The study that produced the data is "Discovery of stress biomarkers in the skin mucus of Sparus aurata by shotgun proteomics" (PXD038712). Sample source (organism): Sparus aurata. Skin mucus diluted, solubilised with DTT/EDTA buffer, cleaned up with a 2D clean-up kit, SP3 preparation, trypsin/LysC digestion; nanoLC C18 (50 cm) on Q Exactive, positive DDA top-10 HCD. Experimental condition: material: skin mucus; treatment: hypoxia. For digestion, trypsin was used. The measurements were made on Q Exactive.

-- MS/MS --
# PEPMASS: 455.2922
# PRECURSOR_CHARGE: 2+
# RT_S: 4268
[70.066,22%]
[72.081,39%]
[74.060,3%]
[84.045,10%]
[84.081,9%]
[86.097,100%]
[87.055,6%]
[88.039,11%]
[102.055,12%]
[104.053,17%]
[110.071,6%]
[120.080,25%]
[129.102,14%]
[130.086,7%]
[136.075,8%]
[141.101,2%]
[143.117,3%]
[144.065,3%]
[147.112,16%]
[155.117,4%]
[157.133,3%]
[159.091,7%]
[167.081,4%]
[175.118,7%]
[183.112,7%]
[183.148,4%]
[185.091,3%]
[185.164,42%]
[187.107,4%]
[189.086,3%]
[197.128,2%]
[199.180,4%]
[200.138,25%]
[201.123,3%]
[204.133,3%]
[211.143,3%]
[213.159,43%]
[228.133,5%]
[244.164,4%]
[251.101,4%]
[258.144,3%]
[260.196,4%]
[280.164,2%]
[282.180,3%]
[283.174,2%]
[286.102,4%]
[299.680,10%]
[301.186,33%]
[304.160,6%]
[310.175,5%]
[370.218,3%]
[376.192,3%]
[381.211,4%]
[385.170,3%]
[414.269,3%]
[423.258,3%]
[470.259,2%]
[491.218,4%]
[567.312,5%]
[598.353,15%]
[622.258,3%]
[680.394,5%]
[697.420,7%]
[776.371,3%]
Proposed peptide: IVVPSLPGK
Match confidence: almost certain, 99%
Runners-up: none in contention
Mods: none
Chemical formula: C43H76N10O11
Monoisotopic mass: 908.5695 Da
Precursor mass error: +0.4 ppm
Matched intensity: 63%
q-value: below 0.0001
Protein: Sorting nexin 12 (SNX12, A0A671VAL4)
Order not shown by the fragments: I1-V2, P4-S5
Peak annotations: y1 +K 147.112 | y2 +G 204.133 | y3 +P 301.186 | y4 +L 414.269 | y6 +PS 598.353 | y6^2+ 299.680 | y7 +V 697.420 | b2 +IV 213.159 | y1-H2O 129.102 | y1-NH3 130.086 | y2-NH3 187.107 | y3-H2O 283.174 | y7-NH3 680.394 | a2 185.164 | PS-H2O internal 167.081 | SL-H2O internal 183.112 | LP-CO internal 183.148 | PS internal 185.091 | VP internal 197.128 | SL internal 201.123 | LP internal 211.143 | Imm-P 70.066 | Imm-V 72.081 | Imm-K-NH3 84.081 | Imm-L/I 86.097